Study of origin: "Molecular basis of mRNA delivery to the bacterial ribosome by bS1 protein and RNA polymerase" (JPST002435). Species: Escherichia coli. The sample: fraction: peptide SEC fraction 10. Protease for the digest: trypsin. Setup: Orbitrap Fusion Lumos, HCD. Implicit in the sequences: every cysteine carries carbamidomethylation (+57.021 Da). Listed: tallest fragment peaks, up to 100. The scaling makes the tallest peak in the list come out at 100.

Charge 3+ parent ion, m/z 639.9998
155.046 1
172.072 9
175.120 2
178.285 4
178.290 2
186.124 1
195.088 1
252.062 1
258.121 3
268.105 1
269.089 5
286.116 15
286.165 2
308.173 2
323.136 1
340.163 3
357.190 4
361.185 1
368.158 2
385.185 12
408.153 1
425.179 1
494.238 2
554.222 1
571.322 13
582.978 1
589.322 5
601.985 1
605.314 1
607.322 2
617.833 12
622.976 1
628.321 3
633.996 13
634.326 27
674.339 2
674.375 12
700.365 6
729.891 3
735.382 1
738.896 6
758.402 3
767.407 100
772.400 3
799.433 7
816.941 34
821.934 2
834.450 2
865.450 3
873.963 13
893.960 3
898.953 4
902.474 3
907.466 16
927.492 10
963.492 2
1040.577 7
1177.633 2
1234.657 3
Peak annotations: 175.120 is y1, 361.185 is y3, 571.322 is y5, 286.165 is y5^2, 700.365 is y6, 799.433 is y7, 927.492 is y8, 1040.577 is y9, 1177.633 is y10, 589.322 is y10^2, 1234.657 is y11, 617.833 is y11^2, 674.375 is y12^2, 738.896 is y13^2, 767.407 is y14^2, 816.941 is y15^2, 873.963 is y16^2, 582.978 is y16^3, 902.474 is y17^2, 601.985 is y17^3, 172.072 is b2, 286.116 is b3, 385.185 is b4, 674.339 is b13^2, 729.891 is y13-H2O^2, 758.402 is y14-H2O^2, 865.450 is y16-NH3^2, 893.960 is y17-NH3^2, 155.046 is b2-NH3, 268.105 is b3-H2O, 269.089 is b3-NH3, 368.158 is b4-NH3, 425.179 is b5-NH3, 554.222 is b6-NH3, 258.121 is a3, 357.190 is a4, 633.996 is prec-H2O^3, 634.326 is prec-NH3^3, 195.088 is int. GH, 308.173 is int. IGH
Candidate: NGNVGEIGHIQVEPLGER [0.99]
Elemental formula: C81H132N26O28
Calculated mass: 1916.9704 Da
Bonds covered: 15 of 17
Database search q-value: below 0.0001
Protein match: N-acetylglucosamine repressor (nagC, P0AF22)
Protein positions: 239-256
Organism: Escherichia coli